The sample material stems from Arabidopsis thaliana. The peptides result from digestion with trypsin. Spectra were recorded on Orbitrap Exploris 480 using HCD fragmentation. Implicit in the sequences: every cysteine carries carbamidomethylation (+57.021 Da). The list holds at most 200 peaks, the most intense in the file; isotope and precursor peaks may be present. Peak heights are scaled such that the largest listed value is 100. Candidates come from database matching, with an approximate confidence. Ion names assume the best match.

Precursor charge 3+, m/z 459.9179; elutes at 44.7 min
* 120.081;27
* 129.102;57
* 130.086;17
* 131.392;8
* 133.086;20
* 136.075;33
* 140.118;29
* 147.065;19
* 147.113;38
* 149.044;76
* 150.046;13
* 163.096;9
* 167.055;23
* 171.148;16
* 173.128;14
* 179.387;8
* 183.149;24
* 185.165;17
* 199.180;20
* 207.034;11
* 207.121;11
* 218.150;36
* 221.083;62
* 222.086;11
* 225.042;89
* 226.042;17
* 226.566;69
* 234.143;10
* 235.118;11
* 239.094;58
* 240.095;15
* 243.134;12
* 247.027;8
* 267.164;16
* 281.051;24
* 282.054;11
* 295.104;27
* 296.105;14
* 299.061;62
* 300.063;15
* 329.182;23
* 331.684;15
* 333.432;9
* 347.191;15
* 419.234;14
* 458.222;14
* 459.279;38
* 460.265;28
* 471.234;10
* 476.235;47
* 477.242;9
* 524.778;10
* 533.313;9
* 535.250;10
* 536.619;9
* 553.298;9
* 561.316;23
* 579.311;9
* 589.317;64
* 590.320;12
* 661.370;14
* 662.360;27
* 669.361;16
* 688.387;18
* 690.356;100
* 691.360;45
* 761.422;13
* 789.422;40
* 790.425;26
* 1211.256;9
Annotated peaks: y1 at 147.113; y2 at 218.150; y3 at 347.191; y4 at 476.235; y5 at 589.317; y6 at 688.387; b5 at 561.316; b6 at 690.356; b7 at 789.422; y1-H2O at 129.102; y1-NH3 at 130.086; y3-H2O at 329.182; y4-H2O at 458.222; a2 at 173.128; a6 at 662.360; F immonium at 120.081; y4 13C at 477.242; y5 13C at 590.320; b6 13C at 691.360; b7 13C at 790.425
Best match: SLRGFEVIEEAK
Reliability: 99%
Molecular formula: C61H100N16O20
Monoisotopic mass: 1376.7300 Da
Bonds covered: 7 of 11
Observed mass: 1376.732 Da
Residues the ladder does not order: S1-F5